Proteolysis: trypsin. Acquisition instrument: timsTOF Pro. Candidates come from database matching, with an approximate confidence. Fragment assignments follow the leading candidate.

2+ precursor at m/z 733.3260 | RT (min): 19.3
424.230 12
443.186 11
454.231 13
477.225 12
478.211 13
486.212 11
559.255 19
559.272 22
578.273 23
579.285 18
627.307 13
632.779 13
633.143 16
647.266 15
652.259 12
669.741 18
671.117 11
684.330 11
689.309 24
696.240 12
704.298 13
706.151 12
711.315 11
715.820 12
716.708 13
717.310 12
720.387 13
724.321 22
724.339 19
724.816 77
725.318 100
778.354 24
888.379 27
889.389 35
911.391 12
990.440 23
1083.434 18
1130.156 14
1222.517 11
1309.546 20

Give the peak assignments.
477.225  y3
486.212  b8-H2O^2
559.255  b4
578.273  y4
689.309  y5-H2O
724.321  precursor-H2O^2
724.816  precursor-NH3^2
725.318  precursor-NH3^2 isotope
778.354  y6
888.379  b7
889.389  y7-H2O
1222.517  y9
1309.546  y10

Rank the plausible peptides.
RSWEEAETQC[Propionamide]R (0.99)